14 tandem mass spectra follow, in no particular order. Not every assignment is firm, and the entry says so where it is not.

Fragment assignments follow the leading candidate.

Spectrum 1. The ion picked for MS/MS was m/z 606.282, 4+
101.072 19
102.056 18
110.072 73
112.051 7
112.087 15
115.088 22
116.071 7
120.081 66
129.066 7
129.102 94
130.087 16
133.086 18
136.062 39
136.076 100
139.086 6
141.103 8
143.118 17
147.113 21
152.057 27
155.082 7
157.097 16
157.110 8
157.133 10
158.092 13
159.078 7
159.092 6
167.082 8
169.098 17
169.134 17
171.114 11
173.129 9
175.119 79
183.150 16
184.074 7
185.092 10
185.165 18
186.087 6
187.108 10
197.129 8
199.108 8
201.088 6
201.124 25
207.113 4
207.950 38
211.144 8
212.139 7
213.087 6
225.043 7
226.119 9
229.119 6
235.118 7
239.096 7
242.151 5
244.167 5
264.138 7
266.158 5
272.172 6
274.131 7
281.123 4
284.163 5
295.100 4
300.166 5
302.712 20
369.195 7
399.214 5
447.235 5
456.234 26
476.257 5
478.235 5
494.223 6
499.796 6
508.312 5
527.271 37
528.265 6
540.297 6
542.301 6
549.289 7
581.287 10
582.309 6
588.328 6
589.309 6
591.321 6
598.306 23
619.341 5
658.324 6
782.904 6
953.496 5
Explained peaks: {"175.119": "y1", "369.195": "y3", "456.234": "y4", "527.271": "y5", "264.138": "y5(2+)", "598.306": "y6", "157.110": "y1-H2O", "158.092": "y1-NH3", "581.287": "y6-NH3", "953.496": "b8-H3PO4", "102.056": "E immonium", "110.072": "H immonium", "112.087": "R-NH3 immonium", "136.076": "Y immonium"}
Leading candidate: KLS(ph)LEREDPLDNGNYAASGHR [fair]; alternatively KLSLEREDPLDNGNY(ph)AASGHR [speculative]
Localization is not certain.
Protein: Large neutral amino acids transporter small subunit 2 (nap-1, Q1K7G0) | Location: 45-65

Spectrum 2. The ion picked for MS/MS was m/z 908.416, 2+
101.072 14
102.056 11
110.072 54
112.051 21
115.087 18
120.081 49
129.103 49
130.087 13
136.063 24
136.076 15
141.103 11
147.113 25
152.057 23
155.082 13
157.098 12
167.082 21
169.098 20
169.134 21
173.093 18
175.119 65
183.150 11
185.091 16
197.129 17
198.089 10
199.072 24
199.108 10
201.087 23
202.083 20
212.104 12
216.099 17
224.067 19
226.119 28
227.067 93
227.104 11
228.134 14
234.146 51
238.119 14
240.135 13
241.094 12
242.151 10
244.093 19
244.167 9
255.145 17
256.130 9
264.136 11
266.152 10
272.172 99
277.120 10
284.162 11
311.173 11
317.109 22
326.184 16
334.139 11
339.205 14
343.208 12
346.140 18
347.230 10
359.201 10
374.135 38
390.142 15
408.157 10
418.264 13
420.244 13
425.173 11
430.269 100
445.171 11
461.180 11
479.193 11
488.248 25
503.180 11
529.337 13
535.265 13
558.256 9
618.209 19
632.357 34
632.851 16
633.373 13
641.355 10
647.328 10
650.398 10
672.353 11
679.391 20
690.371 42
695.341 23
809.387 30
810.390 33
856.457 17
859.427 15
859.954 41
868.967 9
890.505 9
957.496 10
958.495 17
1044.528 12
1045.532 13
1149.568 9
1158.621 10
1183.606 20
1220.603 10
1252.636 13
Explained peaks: none made
Leading candidate: unknown

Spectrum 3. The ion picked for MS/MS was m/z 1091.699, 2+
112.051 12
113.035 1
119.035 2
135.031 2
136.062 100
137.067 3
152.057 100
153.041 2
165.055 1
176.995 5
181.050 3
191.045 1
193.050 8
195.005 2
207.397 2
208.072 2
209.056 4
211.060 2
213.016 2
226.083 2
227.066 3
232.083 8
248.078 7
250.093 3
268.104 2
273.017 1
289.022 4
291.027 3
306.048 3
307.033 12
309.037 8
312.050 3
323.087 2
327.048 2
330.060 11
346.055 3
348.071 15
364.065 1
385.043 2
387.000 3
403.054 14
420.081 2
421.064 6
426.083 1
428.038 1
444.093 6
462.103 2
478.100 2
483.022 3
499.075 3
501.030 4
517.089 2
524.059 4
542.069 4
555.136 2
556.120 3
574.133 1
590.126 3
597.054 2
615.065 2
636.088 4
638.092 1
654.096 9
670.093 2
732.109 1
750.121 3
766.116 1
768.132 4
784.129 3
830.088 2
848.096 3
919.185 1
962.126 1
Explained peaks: none made
Leading candidate: unknown

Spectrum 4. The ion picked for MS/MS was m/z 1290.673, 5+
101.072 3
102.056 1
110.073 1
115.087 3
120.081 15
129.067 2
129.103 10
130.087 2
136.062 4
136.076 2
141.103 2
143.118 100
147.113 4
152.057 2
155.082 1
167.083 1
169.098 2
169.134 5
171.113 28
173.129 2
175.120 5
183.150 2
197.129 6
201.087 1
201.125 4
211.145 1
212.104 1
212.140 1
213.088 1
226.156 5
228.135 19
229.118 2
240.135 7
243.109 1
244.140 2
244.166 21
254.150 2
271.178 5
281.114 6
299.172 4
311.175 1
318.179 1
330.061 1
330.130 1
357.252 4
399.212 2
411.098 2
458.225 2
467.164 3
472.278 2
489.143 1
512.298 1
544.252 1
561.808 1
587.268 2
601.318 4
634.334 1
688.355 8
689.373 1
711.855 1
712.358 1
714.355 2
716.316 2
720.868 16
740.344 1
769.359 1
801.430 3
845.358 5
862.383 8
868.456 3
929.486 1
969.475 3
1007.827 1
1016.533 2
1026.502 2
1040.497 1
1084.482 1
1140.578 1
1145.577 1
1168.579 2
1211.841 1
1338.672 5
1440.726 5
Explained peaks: none made
Leading candidate: unidentified

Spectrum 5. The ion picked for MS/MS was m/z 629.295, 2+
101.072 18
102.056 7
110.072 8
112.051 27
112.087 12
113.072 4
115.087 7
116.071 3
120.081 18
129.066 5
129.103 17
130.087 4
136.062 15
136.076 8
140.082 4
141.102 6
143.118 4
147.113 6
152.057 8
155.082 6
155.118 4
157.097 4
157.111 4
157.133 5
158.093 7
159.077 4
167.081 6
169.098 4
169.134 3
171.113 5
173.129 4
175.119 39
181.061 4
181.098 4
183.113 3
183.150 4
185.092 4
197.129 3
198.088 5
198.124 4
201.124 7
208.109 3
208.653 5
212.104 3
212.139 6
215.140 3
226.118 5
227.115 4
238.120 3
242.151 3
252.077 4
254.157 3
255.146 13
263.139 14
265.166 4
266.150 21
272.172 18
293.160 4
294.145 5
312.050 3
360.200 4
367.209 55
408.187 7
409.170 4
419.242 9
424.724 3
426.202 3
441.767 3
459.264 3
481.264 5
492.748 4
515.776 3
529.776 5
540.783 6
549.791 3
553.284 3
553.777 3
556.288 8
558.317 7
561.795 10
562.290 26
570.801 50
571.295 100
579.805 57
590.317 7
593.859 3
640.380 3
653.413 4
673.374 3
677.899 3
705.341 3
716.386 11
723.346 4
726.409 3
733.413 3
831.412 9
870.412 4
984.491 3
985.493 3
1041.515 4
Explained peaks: {"175.119": "y1", "272.172": "y2", "419.242": "y3", "733.413": "y6", "367.209": "y6(2+)", "424.724": "y7(2+)", "481.264": "y8(2+)", "158.093": "y1-NH3", "255.146": "y2-NH3", "558.317": "y4-NH3", "716.386": "y6-NH3", "831.412": "y7-NH3", "515.776": "y9-H3PO4(2+)", "198.088": "b2-H3PO4", "426.202": "b4-H3PO4", "984.491": "b9-H3PO4", "492.748": "b9-H3PO4(2+)", "101.072": "a1", "579.805": "p-H3PO4(2+)", "112.087": "R-NH3 immonium", "120.081": "F immonium", "985.493": "b9-H3PO4 M+1"}
Leading candidate: QS(ph)LDSARFPR as its M+1 isotope [good]
Formula: C50H82N17O19P | Calculated mass: 1255.5711 Da | Backbone bonds with an ion: 6 of 9

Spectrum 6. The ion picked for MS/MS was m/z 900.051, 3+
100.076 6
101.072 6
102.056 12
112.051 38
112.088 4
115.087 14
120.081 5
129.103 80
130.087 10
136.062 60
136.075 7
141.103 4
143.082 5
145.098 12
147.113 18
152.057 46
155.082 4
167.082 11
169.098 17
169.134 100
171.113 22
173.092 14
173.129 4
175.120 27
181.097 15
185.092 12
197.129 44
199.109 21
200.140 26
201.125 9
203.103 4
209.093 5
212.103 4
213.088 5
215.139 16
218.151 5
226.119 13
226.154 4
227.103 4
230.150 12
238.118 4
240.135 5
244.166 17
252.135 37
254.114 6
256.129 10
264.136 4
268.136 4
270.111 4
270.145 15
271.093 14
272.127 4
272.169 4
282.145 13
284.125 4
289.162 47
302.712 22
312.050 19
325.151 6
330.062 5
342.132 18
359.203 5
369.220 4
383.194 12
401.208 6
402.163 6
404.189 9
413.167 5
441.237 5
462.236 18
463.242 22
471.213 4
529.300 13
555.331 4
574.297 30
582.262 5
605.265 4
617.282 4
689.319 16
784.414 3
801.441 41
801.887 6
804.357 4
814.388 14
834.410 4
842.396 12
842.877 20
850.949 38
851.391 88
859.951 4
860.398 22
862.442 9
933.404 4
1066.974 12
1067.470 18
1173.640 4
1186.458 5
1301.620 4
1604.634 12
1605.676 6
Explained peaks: none made
Leading candidate: no confident match

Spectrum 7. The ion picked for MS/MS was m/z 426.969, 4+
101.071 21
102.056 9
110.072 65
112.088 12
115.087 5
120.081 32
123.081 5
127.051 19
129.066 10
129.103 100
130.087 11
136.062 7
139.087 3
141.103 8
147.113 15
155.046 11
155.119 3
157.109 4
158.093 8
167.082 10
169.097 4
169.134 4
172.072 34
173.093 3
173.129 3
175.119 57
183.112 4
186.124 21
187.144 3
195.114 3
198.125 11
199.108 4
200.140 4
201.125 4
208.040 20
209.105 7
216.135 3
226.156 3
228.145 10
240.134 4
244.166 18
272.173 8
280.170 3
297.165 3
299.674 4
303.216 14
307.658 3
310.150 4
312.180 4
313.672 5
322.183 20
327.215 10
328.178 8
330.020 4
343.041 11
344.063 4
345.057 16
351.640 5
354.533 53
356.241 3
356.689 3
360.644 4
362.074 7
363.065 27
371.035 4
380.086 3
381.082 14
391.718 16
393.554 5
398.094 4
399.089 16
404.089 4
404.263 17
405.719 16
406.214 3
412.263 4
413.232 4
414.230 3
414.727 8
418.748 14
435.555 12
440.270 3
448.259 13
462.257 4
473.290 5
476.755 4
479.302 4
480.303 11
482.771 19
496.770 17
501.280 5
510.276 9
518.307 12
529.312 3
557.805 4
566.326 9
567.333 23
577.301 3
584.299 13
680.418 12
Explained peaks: {"175.119": "y1", "303.216": "y2", "404.263": "y3", "518.307": "y4", "307.658": "b5(2+)", "405.719": "b7(2+)", "462.257": "b8(2+)", "157.109": "y1-H2O", "158.093": "y1-NH3", "501.280": "y4-NH3", "299.674": "y5-NH3(2+)", "496.770": "b9-H3PO4(2+)", "112.088": "R-NH3 immonium"}
Leading candidate: ADRDRPVLS(ph)PNTKR [good]
Formula: C67H118N25O25P | Calculated mass: 1703.8468 Da | Backbone bonds with an ion: 7 of 13 | Protein: Uncharacterized protein (NCU09573, V5IKH5) | Location: 572-585

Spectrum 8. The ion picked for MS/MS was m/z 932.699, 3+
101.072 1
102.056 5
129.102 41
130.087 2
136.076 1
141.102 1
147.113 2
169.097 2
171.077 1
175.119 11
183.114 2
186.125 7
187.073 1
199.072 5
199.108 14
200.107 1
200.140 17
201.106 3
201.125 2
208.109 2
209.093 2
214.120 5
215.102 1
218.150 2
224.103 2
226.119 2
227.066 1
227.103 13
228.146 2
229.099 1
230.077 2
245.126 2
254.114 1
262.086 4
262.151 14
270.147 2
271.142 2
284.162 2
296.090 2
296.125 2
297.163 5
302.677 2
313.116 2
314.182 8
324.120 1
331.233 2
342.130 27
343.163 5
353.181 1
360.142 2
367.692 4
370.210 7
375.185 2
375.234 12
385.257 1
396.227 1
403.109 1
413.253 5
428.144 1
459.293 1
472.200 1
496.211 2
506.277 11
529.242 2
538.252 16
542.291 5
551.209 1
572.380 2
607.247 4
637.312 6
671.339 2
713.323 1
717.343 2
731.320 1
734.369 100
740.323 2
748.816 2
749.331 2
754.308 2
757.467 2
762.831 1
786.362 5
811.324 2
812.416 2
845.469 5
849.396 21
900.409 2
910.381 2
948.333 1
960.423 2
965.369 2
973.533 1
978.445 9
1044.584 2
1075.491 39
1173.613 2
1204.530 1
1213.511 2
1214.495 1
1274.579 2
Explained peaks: none made
Leading candidate: unknown

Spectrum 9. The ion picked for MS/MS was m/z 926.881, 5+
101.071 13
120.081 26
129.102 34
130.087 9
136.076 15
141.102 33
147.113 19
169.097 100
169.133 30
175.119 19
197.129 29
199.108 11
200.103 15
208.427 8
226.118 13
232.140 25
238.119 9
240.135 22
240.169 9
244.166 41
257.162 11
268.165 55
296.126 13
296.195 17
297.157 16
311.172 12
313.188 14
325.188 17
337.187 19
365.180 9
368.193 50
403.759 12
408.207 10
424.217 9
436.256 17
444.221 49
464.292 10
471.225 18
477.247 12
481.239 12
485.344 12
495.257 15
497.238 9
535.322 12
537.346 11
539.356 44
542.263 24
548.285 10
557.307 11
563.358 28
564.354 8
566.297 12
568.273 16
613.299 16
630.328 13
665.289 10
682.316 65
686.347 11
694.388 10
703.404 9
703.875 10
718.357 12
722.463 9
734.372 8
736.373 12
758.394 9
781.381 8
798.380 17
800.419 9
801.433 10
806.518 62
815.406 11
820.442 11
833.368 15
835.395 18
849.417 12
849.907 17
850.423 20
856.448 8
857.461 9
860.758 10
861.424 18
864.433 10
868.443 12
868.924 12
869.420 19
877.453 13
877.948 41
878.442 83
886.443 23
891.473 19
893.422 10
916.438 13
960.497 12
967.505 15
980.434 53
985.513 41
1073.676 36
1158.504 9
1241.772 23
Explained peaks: none made
Leading candidate: not identified

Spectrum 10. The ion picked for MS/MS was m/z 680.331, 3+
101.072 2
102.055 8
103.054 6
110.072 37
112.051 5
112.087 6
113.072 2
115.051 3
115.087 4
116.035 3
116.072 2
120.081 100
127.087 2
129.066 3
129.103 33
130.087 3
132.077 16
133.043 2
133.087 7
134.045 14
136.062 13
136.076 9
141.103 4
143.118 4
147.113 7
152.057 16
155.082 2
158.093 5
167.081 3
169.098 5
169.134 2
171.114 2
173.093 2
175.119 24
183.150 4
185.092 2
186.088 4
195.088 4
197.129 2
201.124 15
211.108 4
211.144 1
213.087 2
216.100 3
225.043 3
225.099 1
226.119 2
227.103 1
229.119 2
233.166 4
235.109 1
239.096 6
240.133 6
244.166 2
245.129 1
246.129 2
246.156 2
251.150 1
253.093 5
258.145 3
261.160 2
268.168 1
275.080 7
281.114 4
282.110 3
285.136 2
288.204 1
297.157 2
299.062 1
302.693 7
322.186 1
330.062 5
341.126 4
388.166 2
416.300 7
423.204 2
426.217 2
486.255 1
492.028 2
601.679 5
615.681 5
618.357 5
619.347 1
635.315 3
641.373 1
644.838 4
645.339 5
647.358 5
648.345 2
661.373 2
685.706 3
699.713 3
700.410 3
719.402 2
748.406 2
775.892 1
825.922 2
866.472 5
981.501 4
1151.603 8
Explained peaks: none made
Leading candidate: unidentified

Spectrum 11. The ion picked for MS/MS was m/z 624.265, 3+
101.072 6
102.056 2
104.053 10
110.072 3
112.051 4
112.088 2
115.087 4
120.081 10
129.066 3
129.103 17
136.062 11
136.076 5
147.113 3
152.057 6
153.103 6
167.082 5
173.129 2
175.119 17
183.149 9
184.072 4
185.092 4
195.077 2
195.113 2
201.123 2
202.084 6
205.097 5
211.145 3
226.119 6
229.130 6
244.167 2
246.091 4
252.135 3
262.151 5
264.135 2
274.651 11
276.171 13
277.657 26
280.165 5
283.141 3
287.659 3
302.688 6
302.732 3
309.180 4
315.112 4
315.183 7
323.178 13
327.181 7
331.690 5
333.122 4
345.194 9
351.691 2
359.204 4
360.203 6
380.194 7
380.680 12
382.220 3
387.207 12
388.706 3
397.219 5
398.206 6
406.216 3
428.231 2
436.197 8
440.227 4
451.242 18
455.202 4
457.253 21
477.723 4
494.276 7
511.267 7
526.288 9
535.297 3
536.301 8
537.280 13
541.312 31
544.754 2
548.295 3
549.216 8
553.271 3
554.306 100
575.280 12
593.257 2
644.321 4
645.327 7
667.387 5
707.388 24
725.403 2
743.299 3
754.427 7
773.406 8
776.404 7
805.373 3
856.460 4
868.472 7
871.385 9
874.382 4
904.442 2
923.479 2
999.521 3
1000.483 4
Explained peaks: none made
Leading candidate: not identified

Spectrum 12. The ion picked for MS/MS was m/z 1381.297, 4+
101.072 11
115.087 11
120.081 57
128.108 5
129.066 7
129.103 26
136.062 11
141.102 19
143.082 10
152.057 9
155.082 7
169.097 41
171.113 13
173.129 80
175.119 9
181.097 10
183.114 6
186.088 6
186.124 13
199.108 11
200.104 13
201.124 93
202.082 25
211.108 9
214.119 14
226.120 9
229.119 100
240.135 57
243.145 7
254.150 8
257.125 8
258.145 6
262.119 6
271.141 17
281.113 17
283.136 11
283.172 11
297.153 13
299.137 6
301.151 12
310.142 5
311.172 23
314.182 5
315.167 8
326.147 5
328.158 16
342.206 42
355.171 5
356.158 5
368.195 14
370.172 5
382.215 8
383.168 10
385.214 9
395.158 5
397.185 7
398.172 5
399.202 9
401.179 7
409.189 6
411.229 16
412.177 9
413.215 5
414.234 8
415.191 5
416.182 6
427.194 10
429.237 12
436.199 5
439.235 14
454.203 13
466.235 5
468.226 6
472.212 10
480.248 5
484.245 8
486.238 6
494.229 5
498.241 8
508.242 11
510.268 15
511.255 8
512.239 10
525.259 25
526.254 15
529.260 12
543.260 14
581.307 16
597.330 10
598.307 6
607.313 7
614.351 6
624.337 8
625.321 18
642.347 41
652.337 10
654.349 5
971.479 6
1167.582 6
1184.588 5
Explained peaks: none made
Leading candidate: not identified

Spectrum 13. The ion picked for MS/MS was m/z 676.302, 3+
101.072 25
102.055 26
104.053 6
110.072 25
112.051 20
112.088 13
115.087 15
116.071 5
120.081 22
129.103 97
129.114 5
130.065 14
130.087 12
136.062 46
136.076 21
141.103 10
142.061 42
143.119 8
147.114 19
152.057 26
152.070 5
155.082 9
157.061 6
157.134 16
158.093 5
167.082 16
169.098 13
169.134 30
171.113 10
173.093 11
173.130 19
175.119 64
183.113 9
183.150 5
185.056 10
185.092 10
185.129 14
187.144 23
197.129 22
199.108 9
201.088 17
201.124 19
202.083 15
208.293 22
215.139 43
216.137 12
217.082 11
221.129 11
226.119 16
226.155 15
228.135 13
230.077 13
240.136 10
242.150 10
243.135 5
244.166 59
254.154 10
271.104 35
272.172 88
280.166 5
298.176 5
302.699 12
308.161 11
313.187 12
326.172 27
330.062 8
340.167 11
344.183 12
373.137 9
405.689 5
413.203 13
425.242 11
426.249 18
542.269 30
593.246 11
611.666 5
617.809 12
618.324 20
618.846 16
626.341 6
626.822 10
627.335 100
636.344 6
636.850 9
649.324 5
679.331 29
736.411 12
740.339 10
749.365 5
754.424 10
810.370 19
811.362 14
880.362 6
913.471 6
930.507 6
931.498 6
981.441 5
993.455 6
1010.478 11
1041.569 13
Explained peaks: none made
Leading candidate: none found

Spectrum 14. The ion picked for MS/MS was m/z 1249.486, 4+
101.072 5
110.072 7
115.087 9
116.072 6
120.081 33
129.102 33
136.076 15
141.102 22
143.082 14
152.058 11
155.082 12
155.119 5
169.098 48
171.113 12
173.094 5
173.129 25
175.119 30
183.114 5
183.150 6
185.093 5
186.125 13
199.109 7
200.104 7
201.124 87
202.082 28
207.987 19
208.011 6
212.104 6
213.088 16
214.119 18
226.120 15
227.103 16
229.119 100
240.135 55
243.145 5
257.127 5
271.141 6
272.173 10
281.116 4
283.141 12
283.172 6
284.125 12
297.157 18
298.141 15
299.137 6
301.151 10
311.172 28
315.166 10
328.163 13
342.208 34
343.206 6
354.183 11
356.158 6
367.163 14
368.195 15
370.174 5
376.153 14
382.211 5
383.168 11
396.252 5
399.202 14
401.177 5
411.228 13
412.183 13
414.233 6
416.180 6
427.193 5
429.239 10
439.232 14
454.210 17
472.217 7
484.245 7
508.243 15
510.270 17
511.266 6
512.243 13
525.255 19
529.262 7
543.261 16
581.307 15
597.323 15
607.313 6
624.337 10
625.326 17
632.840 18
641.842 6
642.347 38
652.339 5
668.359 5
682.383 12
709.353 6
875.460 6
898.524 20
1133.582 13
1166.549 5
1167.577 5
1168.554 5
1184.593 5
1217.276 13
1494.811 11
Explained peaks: none made
Leading candidate: not identified

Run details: The sample was obtained from Neurospora crassa. Protease used: trypsin. Mass spectrometer: Q Exactive.